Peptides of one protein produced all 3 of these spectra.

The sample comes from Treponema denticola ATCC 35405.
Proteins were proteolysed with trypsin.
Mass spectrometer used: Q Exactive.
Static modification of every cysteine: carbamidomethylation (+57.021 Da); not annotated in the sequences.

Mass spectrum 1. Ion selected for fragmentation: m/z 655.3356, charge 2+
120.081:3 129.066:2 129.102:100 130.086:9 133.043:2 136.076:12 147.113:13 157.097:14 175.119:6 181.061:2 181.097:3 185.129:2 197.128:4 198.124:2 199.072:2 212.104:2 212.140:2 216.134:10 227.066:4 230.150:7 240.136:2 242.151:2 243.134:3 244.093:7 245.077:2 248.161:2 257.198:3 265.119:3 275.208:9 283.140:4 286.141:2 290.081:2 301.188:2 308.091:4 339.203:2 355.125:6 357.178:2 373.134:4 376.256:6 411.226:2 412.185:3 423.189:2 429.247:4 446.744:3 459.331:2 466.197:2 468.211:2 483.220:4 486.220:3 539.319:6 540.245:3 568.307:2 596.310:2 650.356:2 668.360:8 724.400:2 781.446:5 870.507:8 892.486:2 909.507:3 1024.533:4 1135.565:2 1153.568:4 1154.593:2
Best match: GVEDQIEYTKK
Probability: 99%
Alternative assignments: -
Peak assignments: a2 at 129.102, b2 at 157.097, y1 at 147.113, imm(Y) at 136.076, y2 at 275.208, y1-NH3 at 130.086, y5 at 668.360, internal-DQ at 244.093, internal-TK at 230.150, y4 at 539.319, internal-EDQ-H2O at 355.125, y3 at 376.256, y6 at 781.446, internal-EDQ at 373.134, internal-ED-H2O at 227.066, y8 at 1024.533, y9 at 1153.568, y2-H2O at 257.198, y7-NH3++ at 446.744, internal-IE at 243.134, internal-YT at 265.119, internal-EDQI at 486.220, y7 at 909.507, y7-NH3 at 892.486, internal-TK-H2O at 212.140, y5-H2O at 650.356, y9-H2O at 1135.565, internal-ED at 245.077, b3 at 286.141, internal-DQI at 357.178, internal-QI at 242.151

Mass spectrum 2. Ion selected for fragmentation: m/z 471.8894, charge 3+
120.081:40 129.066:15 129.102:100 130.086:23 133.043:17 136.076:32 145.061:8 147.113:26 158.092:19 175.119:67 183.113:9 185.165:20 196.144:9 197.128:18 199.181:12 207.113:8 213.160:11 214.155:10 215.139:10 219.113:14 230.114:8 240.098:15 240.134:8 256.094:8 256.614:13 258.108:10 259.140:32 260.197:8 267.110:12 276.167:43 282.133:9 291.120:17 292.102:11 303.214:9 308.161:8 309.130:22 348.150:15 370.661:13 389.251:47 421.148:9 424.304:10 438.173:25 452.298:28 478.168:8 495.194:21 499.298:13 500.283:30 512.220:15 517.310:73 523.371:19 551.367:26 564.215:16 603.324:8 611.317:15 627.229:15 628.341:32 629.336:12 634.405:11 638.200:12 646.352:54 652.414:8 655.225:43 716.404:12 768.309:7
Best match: GNHEGCIEQITR
Probability: 99%
Alternative assignments: -
Peak assignments: y4 at 517.310, y1 at 175.119, y5 at 646.352, y3 at 389.251, y2 at 276.167, b6 at 655.225, y2-NH3 at 259.140, y5-H2O at 628.341, y4-NH3 at 500.283, b4 at 438.173, b3 at 309.130, b5 at 495.194, y1-NH3 at 158.092, internal-IT-H2O at 197.128, imm(C(cam)) at 133.043, b3-H2O at 291.120, internal-EQ-H2O at 240.098, a6 at 627.229, y4-H2O at 499.298, internal-HE at 267.110, b6-NH3 at 638.200, b3-NH3 at 292.102, internal-IT at 215.139, internal-EQ at 258.108, b4-NH3 at 421.148, b5-NH3 at 478.168, internal-EQ-CO at 230.114, b7 at 768.309

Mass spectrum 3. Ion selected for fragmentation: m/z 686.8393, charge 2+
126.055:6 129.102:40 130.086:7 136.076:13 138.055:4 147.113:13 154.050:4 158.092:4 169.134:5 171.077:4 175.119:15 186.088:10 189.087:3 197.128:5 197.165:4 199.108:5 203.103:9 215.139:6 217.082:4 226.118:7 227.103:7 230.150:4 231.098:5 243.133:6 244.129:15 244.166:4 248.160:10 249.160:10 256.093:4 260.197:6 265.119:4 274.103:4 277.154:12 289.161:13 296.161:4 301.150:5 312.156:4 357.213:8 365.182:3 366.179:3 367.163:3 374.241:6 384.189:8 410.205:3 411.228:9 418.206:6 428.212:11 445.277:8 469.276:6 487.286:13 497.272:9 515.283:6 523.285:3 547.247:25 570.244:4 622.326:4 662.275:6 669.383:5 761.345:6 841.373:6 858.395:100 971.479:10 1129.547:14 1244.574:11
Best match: KDGTIPVDEENR
Probability: 99%
Alternative assignments: -
Peak assignments: y7 at 858.395, y4 at 547.247, y1 at 175.119, b2 at 244.129, y10 at 1129.547, y2 at 289.161, a5 at 487.286, y11 at 1244.574, y8 at 971.479, b5-H2O at 497.272, b4-H2O at 384.189, b2-NH3 at 227.103, b2-H2O at 226.118, b5 at 515.283, y6 at 761.345, internal-TI at 215.139, y3 at 418.206, y7-NH3 at 841.373, y5 at 662.275, internal-PV-CO at 169.134, internal-PV at 197.128, b3 at 301.150, internal-PVD at 312.156, y1-NH3 at 158.092, internal-DGT-H2O at 256.093, internal-DGT at 274.103, internal-PVDEE at 570.244

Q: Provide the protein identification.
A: Trans-2-enoyl-CoA reductase [NADH] (fabV, Q73Q47).

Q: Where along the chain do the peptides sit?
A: GVEDQIEYTKK (23-33), GNHEGCIEQITR (302-313), KDGTIPVDEENR (322-333).

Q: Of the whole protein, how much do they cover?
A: Coverage 9% (35/397 residues).